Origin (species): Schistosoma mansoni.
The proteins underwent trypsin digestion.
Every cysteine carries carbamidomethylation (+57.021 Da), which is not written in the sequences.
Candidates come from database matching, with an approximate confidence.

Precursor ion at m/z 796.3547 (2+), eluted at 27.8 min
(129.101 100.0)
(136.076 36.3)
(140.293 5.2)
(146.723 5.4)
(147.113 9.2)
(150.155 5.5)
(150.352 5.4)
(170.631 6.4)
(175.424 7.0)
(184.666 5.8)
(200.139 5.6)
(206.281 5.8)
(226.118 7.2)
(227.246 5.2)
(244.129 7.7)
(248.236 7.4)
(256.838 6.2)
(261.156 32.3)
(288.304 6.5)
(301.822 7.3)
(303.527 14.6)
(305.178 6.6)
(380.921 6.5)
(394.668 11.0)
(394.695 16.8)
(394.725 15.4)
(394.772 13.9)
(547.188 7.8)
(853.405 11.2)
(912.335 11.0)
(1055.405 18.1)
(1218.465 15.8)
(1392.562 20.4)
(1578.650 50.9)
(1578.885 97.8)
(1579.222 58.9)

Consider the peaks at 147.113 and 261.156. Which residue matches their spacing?
The interval measures 114.043 and matches asparagine (N), residue mass 114.043.

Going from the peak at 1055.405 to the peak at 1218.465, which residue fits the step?
They sit 163.060 apart, and that matches tyrosine (Y) (residue mass 163.063).

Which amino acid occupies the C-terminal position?
It is lysine (K).

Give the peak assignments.
| m/z | ion |
|---|---|
| 129.101 | y1-H2O |
| 136.076 | Y immonium |
| 147.113 | y1 |
| 200.139 | b2 |
| 244.129 | y2-NH3 |
| 261.156 | y2 |
| 853.405 | y7 |
| 1055.405 | b9 |
| 1218.465 | b10 |
| 1392.562 | y11 |

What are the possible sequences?
KATYDCSNDYLNK
Reliability: 0.99

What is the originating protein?
dihydropyrimidinase (A0A3Q0KUM2), residues 258 to 270; number of other genes with the same peptide: 1.

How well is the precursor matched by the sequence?
Expected m/z 796.3565; deviation -2.2 ppm.